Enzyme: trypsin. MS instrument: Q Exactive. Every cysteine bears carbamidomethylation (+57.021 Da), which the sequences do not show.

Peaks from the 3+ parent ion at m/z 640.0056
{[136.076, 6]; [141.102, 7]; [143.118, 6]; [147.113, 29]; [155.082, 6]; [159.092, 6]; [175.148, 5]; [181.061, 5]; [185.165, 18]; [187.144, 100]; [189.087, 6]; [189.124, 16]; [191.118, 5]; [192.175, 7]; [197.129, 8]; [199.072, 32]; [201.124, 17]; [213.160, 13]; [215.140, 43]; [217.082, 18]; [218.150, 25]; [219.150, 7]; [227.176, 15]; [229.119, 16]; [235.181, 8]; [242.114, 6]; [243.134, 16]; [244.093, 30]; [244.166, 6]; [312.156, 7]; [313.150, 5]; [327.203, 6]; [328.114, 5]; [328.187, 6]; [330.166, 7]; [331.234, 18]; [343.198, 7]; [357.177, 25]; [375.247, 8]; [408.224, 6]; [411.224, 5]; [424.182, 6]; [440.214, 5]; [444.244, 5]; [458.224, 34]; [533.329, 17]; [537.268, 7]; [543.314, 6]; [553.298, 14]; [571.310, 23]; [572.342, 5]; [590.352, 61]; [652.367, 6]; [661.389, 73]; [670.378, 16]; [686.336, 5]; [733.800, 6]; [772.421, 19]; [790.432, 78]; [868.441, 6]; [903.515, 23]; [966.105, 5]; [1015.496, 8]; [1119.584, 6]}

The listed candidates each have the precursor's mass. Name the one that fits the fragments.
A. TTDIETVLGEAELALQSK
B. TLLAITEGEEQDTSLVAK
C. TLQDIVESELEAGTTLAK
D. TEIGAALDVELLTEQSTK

C
How many b and y ions does each candidate match? 1 for A, 3 for B, 15 for C and 1 for D.

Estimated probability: 99%
Peak annotations: 187.144 is a2, 790.432 is y8, 661.389 is y7, 590.352 is y6, 215.140 is b2, 458.224 is b4, 199.072 is int. ES-H2O, 244.093 is int. QD, 147.113 is y1, 357.177 is int. LQD, 218.150 is y2, 903.515 is y9, 571.310 is b5, 772.421 is y8-H2O, 217.082 is int. ES, 331.234 is y3, 185.165 is int. IV-CO, 533.329 is y5, 201.124 is y2-NH3, 229.119 is int. DI, 243.134 is int. EL, 670.378 is b6, 553.298 is b5-H2O, 213.160 is int. IV, 197.129 is b2-H2O, 1015.496 is b9, 343.198 is b3, 312.156 is int. SEL-H2O, 330.166 is int. SEL, 868.441 is b8-H2O, 189.087 is int. ES-CO, 328.187 is int. DIV, 652.367 is b6-H2O, 1119.584 is y11, 543.314 is a5, 440.214 is b4-H2O, 572.342 is y6-H2O